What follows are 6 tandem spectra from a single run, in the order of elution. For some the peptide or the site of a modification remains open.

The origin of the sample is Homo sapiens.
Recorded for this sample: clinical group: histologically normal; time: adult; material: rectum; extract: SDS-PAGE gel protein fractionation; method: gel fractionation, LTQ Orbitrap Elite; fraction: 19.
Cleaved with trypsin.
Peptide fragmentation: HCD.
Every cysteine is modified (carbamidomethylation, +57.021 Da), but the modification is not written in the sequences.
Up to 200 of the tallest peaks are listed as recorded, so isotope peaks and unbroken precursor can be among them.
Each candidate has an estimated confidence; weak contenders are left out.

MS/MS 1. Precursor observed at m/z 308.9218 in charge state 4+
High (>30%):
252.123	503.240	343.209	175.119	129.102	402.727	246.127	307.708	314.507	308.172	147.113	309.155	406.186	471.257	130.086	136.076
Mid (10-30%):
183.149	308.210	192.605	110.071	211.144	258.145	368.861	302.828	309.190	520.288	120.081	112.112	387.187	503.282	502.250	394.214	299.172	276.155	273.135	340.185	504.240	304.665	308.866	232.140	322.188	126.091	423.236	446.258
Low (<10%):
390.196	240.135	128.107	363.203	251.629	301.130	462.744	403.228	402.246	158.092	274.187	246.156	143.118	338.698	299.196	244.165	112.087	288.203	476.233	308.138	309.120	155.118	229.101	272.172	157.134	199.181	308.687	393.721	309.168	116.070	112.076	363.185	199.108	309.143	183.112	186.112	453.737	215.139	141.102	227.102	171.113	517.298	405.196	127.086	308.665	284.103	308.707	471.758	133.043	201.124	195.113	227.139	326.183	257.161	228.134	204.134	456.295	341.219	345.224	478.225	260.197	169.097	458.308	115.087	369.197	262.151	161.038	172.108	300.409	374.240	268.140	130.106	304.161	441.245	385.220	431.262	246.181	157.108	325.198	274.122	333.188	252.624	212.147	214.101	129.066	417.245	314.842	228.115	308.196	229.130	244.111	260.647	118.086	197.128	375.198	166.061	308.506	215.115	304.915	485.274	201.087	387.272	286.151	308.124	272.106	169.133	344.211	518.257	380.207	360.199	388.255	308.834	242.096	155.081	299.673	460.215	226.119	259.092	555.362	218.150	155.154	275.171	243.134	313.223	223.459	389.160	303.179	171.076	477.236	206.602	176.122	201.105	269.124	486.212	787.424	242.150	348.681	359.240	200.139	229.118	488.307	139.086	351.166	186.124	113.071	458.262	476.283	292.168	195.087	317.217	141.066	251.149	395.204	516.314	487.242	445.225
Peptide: KYHQRPTFR
P(correct): 99%
Other contenders: -
Chemical formula: C56H85N19O13
Neutral mass: 1231.658 Da
Peaks accounted for:
* 110.071 = immonium H
* 112.087 = immonium R-NH3
* 120.081 = immonium F
* 136.076 = immonium Y
* 157.108 = y1-H2O
* 158.092 = y1-NH3
* 175.119 = y1
* 176.122 = y1 isotope
* 206.602 = b3-NH3²⁺
* 215.115 = b3²⁺
* 260.647 = y4²⁺
* 292.168 = b2
* 304.665 = precursor-NH3⁴⁺
* 304.915 = precursor-NH3⁴⁺ isotope
* 314.507 = y7³⁺
* 314.842 = y7³⁺ isotope
* 322.188 = y2
* 338.698 = y5²⁺
* 348.681 = b5-NH3²⁺
* 368.861 = y8³⁺
* 369.197 = y8³⁺ isotope
* 393.721 = y6-H2O²⁺
* 394.214 = y6-NH3²⁺
* 402.727 = y6²⁺
* 403.228 = y6²⁺ isotope
* 423.236 = y3
* 462.744 = y7-NH3²⁺
* 471.257 = y7²⁺
* 471.758 = y7²⁺ isotope
* 520.288 = y4
* 787.424 = y6-NH3

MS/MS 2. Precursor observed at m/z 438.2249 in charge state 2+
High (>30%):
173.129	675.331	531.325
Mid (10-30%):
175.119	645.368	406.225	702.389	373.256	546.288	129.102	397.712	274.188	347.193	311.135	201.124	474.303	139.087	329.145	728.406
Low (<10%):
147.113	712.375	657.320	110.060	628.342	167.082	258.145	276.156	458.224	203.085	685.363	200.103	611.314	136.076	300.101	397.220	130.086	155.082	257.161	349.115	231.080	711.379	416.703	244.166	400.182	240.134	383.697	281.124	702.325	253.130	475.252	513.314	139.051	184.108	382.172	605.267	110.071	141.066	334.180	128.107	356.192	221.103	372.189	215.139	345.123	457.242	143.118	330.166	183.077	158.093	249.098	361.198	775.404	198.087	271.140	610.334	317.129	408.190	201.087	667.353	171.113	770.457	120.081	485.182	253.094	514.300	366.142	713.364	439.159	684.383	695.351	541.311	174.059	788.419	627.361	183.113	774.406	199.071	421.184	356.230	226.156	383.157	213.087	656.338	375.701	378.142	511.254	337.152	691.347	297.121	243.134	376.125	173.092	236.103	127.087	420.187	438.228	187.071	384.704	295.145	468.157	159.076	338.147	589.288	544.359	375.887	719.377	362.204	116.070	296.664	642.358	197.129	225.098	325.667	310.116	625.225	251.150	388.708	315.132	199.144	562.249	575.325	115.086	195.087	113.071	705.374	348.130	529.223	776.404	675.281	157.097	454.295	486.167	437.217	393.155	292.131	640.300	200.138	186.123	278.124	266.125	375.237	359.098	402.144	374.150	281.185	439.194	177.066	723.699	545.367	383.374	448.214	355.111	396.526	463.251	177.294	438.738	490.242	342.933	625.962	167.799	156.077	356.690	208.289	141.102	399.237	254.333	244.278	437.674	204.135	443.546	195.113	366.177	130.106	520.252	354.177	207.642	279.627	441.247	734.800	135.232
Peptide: [Acetyl]-MGNGTVVR
P(correct): 99%
Other contenders: -
Chemical formula: C35H62N12O12S
Neutral mass: 874.435 Da
Peaks accounted for:
* 158.093 = y1-NH3
* 174.059 = b1
* 175.119 = y1
* 203.085 = a2
* 231.080 = b2
* 240.134 = int GTV-H2O
* 257.161 = y2-NH3
* 258.145 = int GTV
* 274.188 = y2
* 317.129 = a3
* 345.123 = b3
* 356.230 = y3-NH3
* 372.189 = int NGTV
* 373.256 = y3
* 374.150 = a4
* 402.144 = b4
* 474.303 = y4
* 485.182 = b5-H2O
* 486.167 = b5-NH3
* 513.314 = y5-H2O
* 514.300 = y5-NH3
* 531.325 = y5
* 627.361 = y6-H2O
* 628.342 = y6-NH3
* 645.368 = y6
* 684.383 = y7-H2O
* 685.363 = y7-NH3
* 702.389 = y7

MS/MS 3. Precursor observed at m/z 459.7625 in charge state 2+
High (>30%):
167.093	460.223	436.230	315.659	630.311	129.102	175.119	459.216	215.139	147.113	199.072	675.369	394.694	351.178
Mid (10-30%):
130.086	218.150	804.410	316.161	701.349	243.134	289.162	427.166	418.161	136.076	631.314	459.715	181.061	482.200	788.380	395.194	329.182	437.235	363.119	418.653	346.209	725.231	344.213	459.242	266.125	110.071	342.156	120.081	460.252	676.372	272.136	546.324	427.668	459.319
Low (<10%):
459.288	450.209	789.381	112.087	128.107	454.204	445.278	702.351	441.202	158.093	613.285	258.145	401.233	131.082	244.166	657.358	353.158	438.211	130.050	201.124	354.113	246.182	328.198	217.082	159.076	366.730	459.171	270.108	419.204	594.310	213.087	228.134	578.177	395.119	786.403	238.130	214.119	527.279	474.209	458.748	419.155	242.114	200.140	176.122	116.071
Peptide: [Carbamyl]-SSARKQAK
P(correct): 90%
Other contenders: -
Chemical formula: C36H67N15O13
Neutral mass: 917.510 Da
Peaks accounted for:
* 112.087 = immonium R-NH3
* 129.102 = y1-H2O
* 130.086 = y1-NH3
* 147.113 = y1
* 200.140 = y2-H2O
* 201.124 = y2-NH3
* 218.150 = y2
* 328.198 = y3-H2O
* 329.182 = y3-NH3
* 346.209 = y3

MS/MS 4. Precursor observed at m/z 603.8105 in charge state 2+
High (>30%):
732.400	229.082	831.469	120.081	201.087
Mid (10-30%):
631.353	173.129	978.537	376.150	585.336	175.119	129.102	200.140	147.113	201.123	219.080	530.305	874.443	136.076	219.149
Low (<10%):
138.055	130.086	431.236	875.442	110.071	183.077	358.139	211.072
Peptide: [Acetyl]-GEFVTTVQQR
P(correct): 99%
Other contenders: -
Chemical formula: C52H83N15O18
Neutral mass: 1205.606 Da
Peaks accounted for:
* 120.081 = immonium F
* 173.129 = int VT-CO
* 175.119 = y1
* 201.087 = a2
* 201.123 = int VT
* 211.072 = b2-H2O
* 229.082 = b2
* 358.139 = b3-H2O
* 376.150 = b3
* 431.236 = y3
* 530.305 = y4
* 631.353 = y5
* 732.400 = y6
* 831.469 = y7
* 978.537 = y8

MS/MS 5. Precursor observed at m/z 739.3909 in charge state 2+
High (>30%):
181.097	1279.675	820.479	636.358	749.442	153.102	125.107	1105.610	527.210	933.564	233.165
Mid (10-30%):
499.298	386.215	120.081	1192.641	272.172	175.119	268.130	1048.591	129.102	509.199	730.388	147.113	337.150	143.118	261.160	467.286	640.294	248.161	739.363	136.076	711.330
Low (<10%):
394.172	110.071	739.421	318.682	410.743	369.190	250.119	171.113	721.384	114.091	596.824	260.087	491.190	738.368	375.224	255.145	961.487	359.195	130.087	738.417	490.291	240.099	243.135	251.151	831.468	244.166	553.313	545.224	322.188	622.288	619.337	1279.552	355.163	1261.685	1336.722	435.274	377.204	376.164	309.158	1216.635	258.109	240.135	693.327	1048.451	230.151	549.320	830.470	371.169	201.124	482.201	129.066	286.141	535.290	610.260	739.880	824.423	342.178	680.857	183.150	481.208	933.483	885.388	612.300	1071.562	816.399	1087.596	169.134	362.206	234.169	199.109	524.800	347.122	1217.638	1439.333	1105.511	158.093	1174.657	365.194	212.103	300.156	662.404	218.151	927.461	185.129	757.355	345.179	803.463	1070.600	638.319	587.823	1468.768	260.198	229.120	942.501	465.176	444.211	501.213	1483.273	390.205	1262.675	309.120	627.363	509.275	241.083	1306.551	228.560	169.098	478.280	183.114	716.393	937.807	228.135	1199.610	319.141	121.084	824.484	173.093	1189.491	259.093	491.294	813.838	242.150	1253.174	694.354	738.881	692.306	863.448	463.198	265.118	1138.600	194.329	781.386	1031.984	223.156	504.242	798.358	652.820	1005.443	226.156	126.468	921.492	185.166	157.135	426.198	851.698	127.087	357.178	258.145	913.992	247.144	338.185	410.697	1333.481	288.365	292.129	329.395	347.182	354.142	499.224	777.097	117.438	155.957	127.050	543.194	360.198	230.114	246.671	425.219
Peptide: [Acetyl]-VGSSGDIALHINPR
P(correct): 99%
Other contenders: -
Chemical formula: C63H104N20O21
Neutral mass: 1476.767 Da
Peaks accounted for:
* 110.071 = immonium H
* 114.091 = a1
* 157.135 = int IA-CO
* 158.093 = y1-NH3
* 171.113 = a2
* 175.119 = y1
* 181.097 = b2-H2O
* 185.129 = int IA
* 199.109 = b2
* 201.124 = int DI-CO
* 212.103 = int NP
* 223.156 = int LH-CO
* 228.135 = int IN
* 229.120 = int DI
* 251.151 = int LH
* 255.145 = y2-NH3
* 258.145 = a3
* 260.087 = int SGD
* 268.130 = b3-H2O
* 272.172 = y2
* 286.141 = b3
* 300.156 = int DIA
* 322.188 = int ALH
* 347.122 = int SSGD
* 355.163 = b4-H2O
* 357.178 = int GDIA
* 365.194 = int HIN
* 369.190 = y3-NH3
* 386.215 = y3
* 410.743 = y7²⁺
* 435.274 = int IALH
* 467.286 = y8²⁺
* 478.280 = int LHIN
* 499.298 = y4
* 524.800 = y9²⁺
* 527.210 = b6-H2O
* 545.224 = b6
* 553.313 = y10²⁺
* 587.823 = y11-H2O²⁺
* 596.824 = y11²⁺
* 619.337 = y5-NH3
* 636.358 = y5
* 640.294 = b7-H2O
* 711.330 = b8-H2O
* 730.388 = precursor-H2O²⁺
* 749.442 = y6
* 820.479 = y7
* 824.423 = b9-H2O
* 933.564 = y8
* 1048.591 = y9
* 1087.596 = y10-H2O
* 1105.610 = y10
* 1192.641 = y11
* 1279.675 = y12

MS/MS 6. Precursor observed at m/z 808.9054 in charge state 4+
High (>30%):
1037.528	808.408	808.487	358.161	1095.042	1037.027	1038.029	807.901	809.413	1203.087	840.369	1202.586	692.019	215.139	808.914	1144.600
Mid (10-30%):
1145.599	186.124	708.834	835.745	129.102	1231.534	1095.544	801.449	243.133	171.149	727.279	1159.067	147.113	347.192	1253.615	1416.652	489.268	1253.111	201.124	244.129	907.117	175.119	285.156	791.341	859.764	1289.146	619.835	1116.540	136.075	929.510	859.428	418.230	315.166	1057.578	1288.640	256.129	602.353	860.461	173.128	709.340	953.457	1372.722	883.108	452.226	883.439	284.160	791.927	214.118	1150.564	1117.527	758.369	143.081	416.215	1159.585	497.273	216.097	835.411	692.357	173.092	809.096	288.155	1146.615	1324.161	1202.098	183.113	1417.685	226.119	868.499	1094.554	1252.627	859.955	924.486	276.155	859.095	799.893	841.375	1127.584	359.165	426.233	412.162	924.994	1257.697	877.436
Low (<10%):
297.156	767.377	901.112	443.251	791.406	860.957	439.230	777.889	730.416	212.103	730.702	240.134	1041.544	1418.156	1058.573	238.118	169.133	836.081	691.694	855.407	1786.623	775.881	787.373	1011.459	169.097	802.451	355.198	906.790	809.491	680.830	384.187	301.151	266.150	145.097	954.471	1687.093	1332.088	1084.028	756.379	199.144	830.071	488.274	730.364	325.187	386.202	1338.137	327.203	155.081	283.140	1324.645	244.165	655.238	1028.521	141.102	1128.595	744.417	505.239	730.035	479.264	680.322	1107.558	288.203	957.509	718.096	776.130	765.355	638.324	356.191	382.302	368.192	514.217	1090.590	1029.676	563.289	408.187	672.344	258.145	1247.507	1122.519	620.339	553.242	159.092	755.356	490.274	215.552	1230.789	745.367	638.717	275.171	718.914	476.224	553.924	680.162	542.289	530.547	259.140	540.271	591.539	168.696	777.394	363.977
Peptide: VTTAAAAAATSQDPEQ[Deamidated]HLTELREPAPGTNQR
P(correct): 65%
Other contenders: VTTAAAAAATSQDPEQHLTELREPAPGTNQ[Deamidated]R (10%); VTTAAAAAATSQDPEQHLTELREPAPGTN[Deamidated]QR (5%)
Same sequence; the site is what is uncertain.
Neutral mass: 3231.592 Da
Peaks accounted for (top candidate):
* 173.128 = a2
* 175.119 = y1
* 183.113 = b2-H2O
* 201.124 = b2
* 214.118 = int AAA
* 226.119 = int APG
* 238.118 = int PGT-H2O
* 244.129 = int TAA
* 256.129 = int PGT
* 266.150 = int PAP
* 284.160 = b3-H2O
* 285.156 = int AAAA
* 288.155 = y5²⁺
* 315.166 = int TAAA
* 355.198 = b4-H2O
* 426.233 = b5-H2O
* 497.273 = b6-H2O
* 563.289 = y10²⁺
* 619.835 = y11²⁺
* 620.339 = y11²⁺ isotope
* 672.344 = y6
* 692.019 = y18³⁺
* 692.357 = y18³⁺ isotope
* 835.745 = y22³⁺
* 836.081 = y22³⁺ isotope
* 859.955 = y15²⁺
* 860.461 = y15²⁺ isotope
* 860.957 = y15²⁺ 2nd isotope
* 883.108 = y24³⁺
* 883.439 = y24³⁺ isotope
* 906.790 = y25³⁺
* 907.117 = y25³⁺ isotope
* 924.486 = y16²⁺
* 924.994 = y16²⁺ isotope
* 1028.521 = y18-H2O²⁺
* 1037.528 = y18²⁺
* 1038.029 = y18²⁺ isotope
* 1095.042 = y19²⁺
* 1095.544 = y19²⁺ isotope
* 1107.558 = y10-H2O
* 1150.564 = y20-NH3²⁺
* 1159.067 = y20²⁺
* 1159.585 = b13
* 1202.586 = y21²⁺
* 1203.087 = y21²⁺ isotope
* 1253.111 = y22²⁺
* 1253.615 = y22²⁺ isotope
* 1288.640 = y23²⁺
* 1289.146 = y23²⁺ isotope
* 1324.161 = y24²⁺